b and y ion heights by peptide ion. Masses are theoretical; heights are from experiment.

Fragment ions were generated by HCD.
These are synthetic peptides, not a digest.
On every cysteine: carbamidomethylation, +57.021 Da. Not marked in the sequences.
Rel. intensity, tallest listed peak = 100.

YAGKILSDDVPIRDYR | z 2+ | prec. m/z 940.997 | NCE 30
175.119,6 <y1>; 235.108,1 <b2>;
292.129,1 <b3>; 338.182,100 <y2>;
420.224,6 <b4>; 453.209,4 <y3>;
517.275,3 <y8^2>; 533.308,10 <b5>;
609.310,1 <y4>; 618.304,1 <y10^2>;
646.392,6 <b6>; 674.846,2 <y11^2>;
731.388,2 <y12^2>; 733.424,2 <b7>;
772.409,1 <b14^2>; 795.436,1 <y13^2>;
819.447,6 <y6>; 823.947,4 <y14^2>;
848.451,9 <b8>; 859.465,2 <y15^2>;
918.516,26 <y7>; 963.478,15 <b9>;
1033.542,13 <y8>; 1062.547,3 <b10>;
1148.569,1 <y9>; 1235.601,2 <y10>;
1348.686,3 <y11>; 1428.785,1 <b13>;
1461.770,1 <y12>; 1543.812,40 <b14>;
1706.875,2 <b15>

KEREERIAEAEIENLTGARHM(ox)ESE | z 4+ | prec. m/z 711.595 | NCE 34
148.060,19 <y1>; 235.092,17 <y2>;
258.145,1 <b2>; 381.204,1 <b9^3>;
404.883,1 <b10^3>; 414.246,2 <b3>;
414.720,7 <b6^2>; 447.897,6 <b11^3>;
466.698,4 <y8^2>; 485.591,1 <b12^3>;
506.780,1 <b8^2>; 511.170,2 <y4>;
517.222,7 <y9^2>; 528.606,4 <b13^3>;
543.289,5 <b4>; 566.620,2 <b14^3>;
571.302,9 <b9^2>; 573.764,2 <y10^2>;
604.315,3 <b15^3>; 606.820,10 <b10^2>;
630.786,2 <y11^2>; 637.997,3 <b16^3>;
648.229,2 <y5>; 671.341,100 <b11^2>;
672.331,21 <b5>; 727.884,40 <b12^2>;
732.717,17 <b19^3>; 778.403,22 <b20^3>;
792.405,58 <b13^2>; 804.331,1 <y6>;
827.415,6 <b21^3>; 828.432,3 <b6>;
849.426,82 <b14^2>; 870.429,4 <b22^3>;
875.368,2 <y7>; 905.968,8 <b15^2>;
932.389,11 <y8>; 1020.521,1 <b18^2>;
1033.437,11 <y9>

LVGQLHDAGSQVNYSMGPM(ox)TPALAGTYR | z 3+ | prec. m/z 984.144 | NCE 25
213.160,3 <b2>; 338.182,5 <y2>;
382.208,2 <b7^2>; 424.735,5 <y8^2>;
496.251,33 <y4>; 553.783,12 <b11^2>;
567.289,27 <y5>; 597.303,100 <y11^2>;
603.317,12 <b12^2>; 625.814,74 <y12^2>;
648.383,3 <b6>; 660.339,28 <b13^2>;
680.373,10 <y6>; 691.334,29 <y13^2>;
734.850,15 <y14^2>; 741.870,40 <b14^2>;
785.386,15 <b15^2>; 816.381,9 <y15^2>;
834.447,8 <b8>; 848.462,94 <y8>;
850.907,5 <b16^2>; 879.417,13 <b17^2>;
891.468,3 <b9>; 949.510,27 <y9>;
1001.461,7 <b19^2>; 1051.985,9 <b20^2>;
1096.546,9 <y10>; 1106.559,19 <b11>;
1192.572,5 <b23^2>; 1193.598,56 <y11>;
1205.627,32 <b12>; 1220.555,3 <y23^2>;
1250.620,82 <y12>; 1319.670,19 <b13>;
1381.660,27 <y13>; 1468.692,23 <y14>;
1482.734,23 <b14>; 1569.766,14 <b15>;
1700.806,23 <b16>; 1745.799,3 <y16>;
1757.828,25 <b17>